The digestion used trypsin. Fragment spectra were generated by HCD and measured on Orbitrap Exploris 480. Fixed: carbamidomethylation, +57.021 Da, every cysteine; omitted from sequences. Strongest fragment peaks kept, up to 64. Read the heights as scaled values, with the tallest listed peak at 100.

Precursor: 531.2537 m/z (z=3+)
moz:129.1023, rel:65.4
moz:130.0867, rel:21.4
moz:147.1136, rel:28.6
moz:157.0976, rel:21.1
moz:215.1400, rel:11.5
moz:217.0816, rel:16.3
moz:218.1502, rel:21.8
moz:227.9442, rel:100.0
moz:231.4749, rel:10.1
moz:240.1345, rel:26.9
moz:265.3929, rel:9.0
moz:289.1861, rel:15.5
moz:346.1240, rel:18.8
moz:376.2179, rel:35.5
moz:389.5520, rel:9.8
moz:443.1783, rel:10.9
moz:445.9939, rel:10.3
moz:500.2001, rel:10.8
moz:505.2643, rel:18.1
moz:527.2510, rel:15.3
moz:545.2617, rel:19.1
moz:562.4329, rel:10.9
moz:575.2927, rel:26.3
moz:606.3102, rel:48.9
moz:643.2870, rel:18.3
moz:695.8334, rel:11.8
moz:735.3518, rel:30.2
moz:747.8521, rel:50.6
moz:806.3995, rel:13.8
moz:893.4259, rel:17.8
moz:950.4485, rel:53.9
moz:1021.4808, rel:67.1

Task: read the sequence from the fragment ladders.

Precursor m/z 531.2537, charge 3+, neutral mass 1590.739 Da.

y series | from C-terminus | start H2O + H+ (19.018):
y1 147.1136: +128.0958 = K
y2 218.1502: +71.0366 = A
y3 289.1861: +71.0359 = A
y4 376.2179: +87.0318 = S
y5 505.2643: +129.0464 = E
y6 606.3102: +101.0459 = T
y7 735.3518: +129.0416 = E
y8 806.3995: +71.0477 = A
y9 893.4259: +87.0264 = S
y10 950.4485: +57.0226 = G
y11 1021.4808: +71.0323 = A
Remainder from the last y ion to MH+: 570.27 = a gap that this step does not resolve

From these steps alone: <570.27>AGSAETESAAK.

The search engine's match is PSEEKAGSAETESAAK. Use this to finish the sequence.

- PSEEK: calculated 570.265, observed 570.27
Calculated mass 1590.737 Da; observed 1590.739 Da.

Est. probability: 99%
Identified fragments: 129.1023 (y(1)-18), 130.0867 (y(1)-17), 147.1136 (y(1)), 157.0976 (a(2)), 217.0816 (SE internal), 218.1502 (y(2)), 289.1861 (y(3)), 346.1240 (SEE internal), 376.2179 (y(4)), 443.1783 (b(4)), 505.2643 (y(5)), 575.2927 (y(12)^2), 606.3102 (y(6)), 643.2870 (b(13)-18^2), 695.8334 (y(14)-17^2), 735.3518 (y(7)), 747.8521 (y(15)^2), 806.3995 (y(8)), 893.4259 (y(9)), 950.4485 (y(10)), 1021.4808 (y(11))